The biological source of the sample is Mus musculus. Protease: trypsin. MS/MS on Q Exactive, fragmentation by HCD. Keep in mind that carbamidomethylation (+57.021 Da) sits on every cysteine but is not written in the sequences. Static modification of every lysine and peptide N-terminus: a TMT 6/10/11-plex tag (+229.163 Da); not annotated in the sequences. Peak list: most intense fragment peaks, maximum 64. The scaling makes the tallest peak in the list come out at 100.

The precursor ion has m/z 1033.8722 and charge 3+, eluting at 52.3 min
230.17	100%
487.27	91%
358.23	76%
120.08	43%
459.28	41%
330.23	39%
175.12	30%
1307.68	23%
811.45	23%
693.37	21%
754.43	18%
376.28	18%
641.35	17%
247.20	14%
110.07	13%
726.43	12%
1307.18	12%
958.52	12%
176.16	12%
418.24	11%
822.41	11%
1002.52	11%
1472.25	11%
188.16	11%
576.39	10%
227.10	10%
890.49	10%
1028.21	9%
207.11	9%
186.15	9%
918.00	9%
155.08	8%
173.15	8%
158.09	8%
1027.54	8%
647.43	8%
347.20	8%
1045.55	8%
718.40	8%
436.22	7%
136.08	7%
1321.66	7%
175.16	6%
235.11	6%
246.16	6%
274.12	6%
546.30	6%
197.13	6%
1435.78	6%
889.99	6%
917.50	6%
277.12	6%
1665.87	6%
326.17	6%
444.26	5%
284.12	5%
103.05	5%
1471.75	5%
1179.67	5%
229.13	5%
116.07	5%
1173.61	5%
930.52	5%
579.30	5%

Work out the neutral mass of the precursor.
The m/z less the proton mass (1.00728), all multiplied by 3, is 3098.595 Da.

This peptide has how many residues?
Residue count: 23.

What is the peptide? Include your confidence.
QEPGLGFSFELTEQQKEFQATAR - 90%

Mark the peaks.
175.12: y1; 246.16: y2; 347.20: y3; 418.24: y4; 546.30: y5; 693.37: y6; 822.41: y7; 1179.67: y8; 1435.78: y10; 718.40: y10 2+; 1665.87: y12; 889.99: y13 2+; 1173.61: y18 2+; 1307.18: y21 2+; 358.23: b1; 487.27: b2; 641.35: b4; 754.43: b5; 811.45: b6; 958.52: b7; 1045.55: b8; 1321.66: b10; 158.09: y1-NH3; 229.13: y2-NH3; 1027.54: b8-H2O; 330.23: a1; 459.28: a2; 726.43: a5; 930.52: a7; 1028.21: prec-NH3 3+; 155.08: internal PG; 207.11: internal FS-CO; 227.10: internal EP; 235.11: internal FS; 277.12: internal FE; 284.12: internal EPG; 120.08: imm. F; 230.17: intact tag; 890.49: y13 2+ 13C; 1307.68: y21 2+ 13C

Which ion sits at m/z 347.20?
At m/z 347.20 the ion is y3, which denotes the last 3 residues (TAR), charge 1+.

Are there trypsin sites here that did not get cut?
Cleavage did not occur after K16; the total is 1.

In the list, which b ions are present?
b1, b2, b4, b5, b6, b7, b8 and b10.

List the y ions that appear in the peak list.
y1, y2, y3, y4, y5, y6, y7, y8, y10, y12, y13, y18 and y21.